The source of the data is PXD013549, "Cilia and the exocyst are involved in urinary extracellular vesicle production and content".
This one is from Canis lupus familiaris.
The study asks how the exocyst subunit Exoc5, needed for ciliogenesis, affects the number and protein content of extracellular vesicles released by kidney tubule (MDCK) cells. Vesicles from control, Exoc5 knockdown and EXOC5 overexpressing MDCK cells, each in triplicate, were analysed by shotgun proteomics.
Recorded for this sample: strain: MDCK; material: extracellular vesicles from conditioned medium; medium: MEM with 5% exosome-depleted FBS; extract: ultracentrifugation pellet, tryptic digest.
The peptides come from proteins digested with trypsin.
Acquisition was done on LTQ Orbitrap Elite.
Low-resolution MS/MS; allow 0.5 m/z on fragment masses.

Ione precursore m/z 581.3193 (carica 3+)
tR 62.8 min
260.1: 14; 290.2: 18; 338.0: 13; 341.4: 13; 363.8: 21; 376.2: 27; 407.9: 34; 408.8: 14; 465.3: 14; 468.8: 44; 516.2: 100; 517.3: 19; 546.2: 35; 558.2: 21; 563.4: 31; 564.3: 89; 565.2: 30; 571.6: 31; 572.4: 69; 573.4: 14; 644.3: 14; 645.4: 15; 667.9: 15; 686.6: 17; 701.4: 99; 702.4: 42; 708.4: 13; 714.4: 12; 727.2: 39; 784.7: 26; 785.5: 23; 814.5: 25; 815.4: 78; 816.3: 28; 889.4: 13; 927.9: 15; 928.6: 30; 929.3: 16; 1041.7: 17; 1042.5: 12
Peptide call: RLC[+57.0215]AATAAILGKPEDR (confidence 0.99)
PTMs: carbamidomethylation on C3
Molecular formula: C73H128N24O23S
Monoisotopic mass: 1740.9305 Da
Precursor error: +3.2 ppm
Source protein: D-dopachrome decarboxylase (DDT, A0A8C0PCE8)
Residues: 22-37
Organism: Canis lupus
Neutral mass: 1740.936 Da
Peak labels: 290.2 -> y2, 516.2 -> y4, 644.3 -> y5, 701.4 -> y6, 814.5 -> y7, 407.9 -> y7^2, 572.4 -> b5, 815.4 -> b8, 928.6 -> b9, 1041.7 -> b10, 727.2 -> b14^2, 645.4 -> a6, 784.7 -> b15^2 or y15-18^2, 517.3 -> y4 13C, 573.4 -> b5 13C, 702.4 -> y6 13C, 816.3 -> b8 13C